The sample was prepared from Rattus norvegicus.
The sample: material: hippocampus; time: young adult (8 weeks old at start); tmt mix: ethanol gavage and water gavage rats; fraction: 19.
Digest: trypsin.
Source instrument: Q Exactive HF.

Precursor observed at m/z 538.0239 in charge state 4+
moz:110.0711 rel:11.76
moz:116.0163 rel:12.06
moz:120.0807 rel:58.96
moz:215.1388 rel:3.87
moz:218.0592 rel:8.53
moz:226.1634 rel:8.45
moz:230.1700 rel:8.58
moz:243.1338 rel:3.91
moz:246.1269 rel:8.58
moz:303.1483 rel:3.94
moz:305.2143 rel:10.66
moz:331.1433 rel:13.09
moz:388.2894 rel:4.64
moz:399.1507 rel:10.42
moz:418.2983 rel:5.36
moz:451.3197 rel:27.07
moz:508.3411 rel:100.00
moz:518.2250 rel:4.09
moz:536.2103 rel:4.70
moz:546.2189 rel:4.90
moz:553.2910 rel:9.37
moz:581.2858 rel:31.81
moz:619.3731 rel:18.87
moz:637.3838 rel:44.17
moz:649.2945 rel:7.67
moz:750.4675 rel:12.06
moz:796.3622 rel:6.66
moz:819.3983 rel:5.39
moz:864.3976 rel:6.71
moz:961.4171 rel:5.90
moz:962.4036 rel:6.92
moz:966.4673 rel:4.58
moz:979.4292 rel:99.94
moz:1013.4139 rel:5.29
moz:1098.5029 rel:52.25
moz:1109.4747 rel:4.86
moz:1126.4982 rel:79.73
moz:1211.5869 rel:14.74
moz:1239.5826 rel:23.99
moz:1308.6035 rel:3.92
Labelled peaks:
y(1) 451.32
y(1)^2 226.16
y(2) 508.34
y(3) 637.38
y(4) 750.47
b(2) 218.06
b(3) 331.14
b(5) 581.29
b(8) 864.40
b(9) 979.43
b(10) 1126.50
b(11) 1239.58
y(3)-H2O 619.37
b(9)-H2O 961.42
a(3) 303.15
a(5) 553.29
a(10) 1098.50
a(11) 1211.59
internal LE-CO 215.14
internal LE 243.13
internal PGED 399.15
internal PGEDF 546.22
imm H 110.07
imm F 120.08
whole tag 305.21
Peptide call: C[Carbamidomethyl]GILHPGEDFLC[Carbamidomethyl]LEGK[TMTpro]
Match probability: 70%
Could also be: C[Carbamidomethyl]GIIHPGEDFLC[Carbamidomethyl]LEGK[TMTpro] (confidence 25%)
The sequence fits with Ile and with Leu.
Neutral mass: 2148.066 Da